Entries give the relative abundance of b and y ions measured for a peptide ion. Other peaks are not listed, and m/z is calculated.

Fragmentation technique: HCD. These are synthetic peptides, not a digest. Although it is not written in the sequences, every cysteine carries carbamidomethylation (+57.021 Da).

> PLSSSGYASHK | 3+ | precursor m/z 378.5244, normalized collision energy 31
147.1128 12 y1+
211.1441 21 b2+
221.6241 12 y4++
284.1717 41 y2+
298.1761 16 b3+
303.1557 7 y5++
331.6665 5 y6++
371.2037 49 y3+
375.1825 10 y7++
385.2082 8 b4+
418.6985 6 y8++
442.2408 100 y4+
462.2145 7 y9++
472.2402 5 b5+
494.2302 7 b10++
529.2617 9 b6+
605.3042 24 y5+
662.3256 29 y6+
692.3250 4 b7+
749.3577 21 y7+
836.3897 13 y8+
923.4218 13 y9+

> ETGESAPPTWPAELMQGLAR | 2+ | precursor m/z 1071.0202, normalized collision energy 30
288.1190 3 b3+
575.2308 3 b6+
675.3607 2 y6+
735.3821 3 y13++
783.9085 100 y14++
788.4447 2 y7+
1056.4633 3 b10+
1085.5771 31 y10+
1271.6565 6 y11+
1372.7042 2 y12+
1469.7570 7 y13+
1566.8097 25 y14+

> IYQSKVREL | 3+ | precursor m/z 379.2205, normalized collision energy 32
132.1019 13 y1+
322.7081 2 y5++
366.2242 3 y6++
417.2456 14 y3+
430.2534 4 y7++
511.7851 12 y8++
516.3140 30 y4+
644.4090 21 y5+
731.4410 100 y6+
859.4996 12 y7+

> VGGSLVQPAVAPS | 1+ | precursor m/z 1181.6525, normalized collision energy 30
203.1026 39 y2+
274.1397 15 y3+
301.1506 11 b4+
414.2347 100 b5+
513.3031 33 b6+
541.2980 88 y6+
641.3617 84 b7+
669.3566 14 y7+
738.4145 13 b8+
809.4516 35 b9+
908.5200 37 b10+
979.5571 30 b11+

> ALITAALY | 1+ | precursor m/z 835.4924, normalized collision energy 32
182.0812 9 y1+
185.1284 46 b2+
295.1652 23 y2+
298.2125 38 b3+
399.2602 32 b4+
470.2973 55 b5+
541.3344 100 b6+
654.4185 12 b7+

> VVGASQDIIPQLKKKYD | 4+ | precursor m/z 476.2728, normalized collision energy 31
199.1441 10 b2+
256.1656 6 b3+
297.1081 4 y2+
327.2027 8 b4+
340.5343 1 y8+++
414.2347 4 b5+
425.2031 4 y3+
461.7715 4 y7++
510.2979 100 y8++
542.2933 2 b6+
553.2980 4 y4+
566.8398 35 y9++
623.3819 8 y10++
657.3203 11 b7+
680.8954 19 y11++
681.3930 17 y5+
744.9247 1 y12++
770.4043 3 b8+
788.4407 2 y13++
794.4771 5 y6+
852.4700 1 y15++
922.5356 1 y7+
1019.5884 11 y8+

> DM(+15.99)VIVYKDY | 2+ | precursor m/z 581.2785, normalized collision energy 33
182.0812 24 y1+
263.0696 100 b2+
297.1081 6 y2+
362.1380 39 b3+
425.2031 38 y3+
475.2221 8 b4+
574.2905 2 b5+
588.2664 28 y4+
687.3348 16 y5+
800.4189 11 y6+
899.4873 6 y7+
980.4758 1 b8+

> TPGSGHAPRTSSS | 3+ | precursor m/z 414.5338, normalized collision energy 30
106.0499 16 y1+
193.0819 5 y2+
199.1077 8 b2+
269.1244 22 b6++
304.6430 3 b7++
317.6614 7 y6++
353.1799 3 y7++
400.1827 2 b5+
421.7094 12 y8++
431.2199 2 b9++
450.2201 9 y9++
493.7361 11 y10++
522.2469 77 y11++
525.2598 2 b11++
537.2416 7 b6+
568.7758 3 b12++
570.7733 80 y12++
634.3155 100 y6+
705.3526 37 y7+
842.4115 4 y8+
899.4330 2 y9+
986.4650 2 y10+
1043.4865 3 y11+

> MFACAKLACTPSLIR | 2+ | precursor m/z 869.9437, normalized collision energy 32
175.1190 24 y1+
279.1162 32 b2+
288.2030 3 y2+
350.1533 31 b3+
401.2871 2 y3+
510.1839 12 b4+
579.8368 15 y10++
581.2211 12 b5+
585.3719 21 y5+
615.3553 8 y11++
686.4196 11 y6+
695.3707 21 y12++
709.3160 8 b6+
730.8892 27 y13++
804.4235 18 y14++
822.4001 23 b7+
846.4502 42 y7+
893.4372 10 b8+
917.4873 98 y8+
1030.5714 100 y9+
1154.5155 4 b10+
1158.6664 43 y10+
1229.7035 26 y11+
1389.7341 13 y12+
1460.7712 12 y13+

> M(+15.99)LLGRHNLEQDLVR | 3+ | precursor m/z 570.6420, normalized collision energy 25
175.1190 5 y1+
261.1267 18 b2+
362.6998 5 b6++
374.2108 15 b3+
387.2714 8 y3+
419.7213 18 b7++
476.2633 18 b8++
502.2984 5 y4+
540.7845 27 b9++
562.2964 8 y9++
604.8138 2 b10++
630.3569 18 y5+
662.3273 8 b11++
668.8577 60 y11++
724.3923 5 b6+
725.3997 100 y12++
759.3995 22 y6+
781.9417 15 y13++
872.4836 8 y7+
986.5266 5 y8+

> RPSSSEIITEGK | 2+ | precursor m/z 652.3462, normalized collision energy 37
147.1128 25 y1+
204.1343 100 y2+
254.1611 3 b2+
322.6536 3 b6++
333.1768 18 y3+
379.1956 7 b7++
428.2252 2 b4+
434.2245 38 y4+
435.7376 2 b8++
486.2614 8 b9++
515.2573 4 b5+
547.3086 8 y5+
574.2957 1 y11++
644.2998 82 b6+
660.3926 2 y6+
757.3839 86 b7+
870.4680 41 b8+
971.5156 18 b9+
1100.5582 27 b10+
1147.5841 3 y11+
1157.5797 13 b11+

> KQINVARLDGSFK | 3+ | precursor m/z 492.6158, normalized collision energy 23
147.1128 12 y1+
257.1608 2 b2+
294.1812 2 y2+
405.7509 2 b7++
438.2347 9 y4+
447.2456 2 y8++
496.7798 2 y9++
519.8063 11 b9++
553.8013 8 y10++
591.8331 8 b11++
610.3433 44 y11++
665.3673 20 b12++
674.3726 100 y12++
992.5524 2 y9+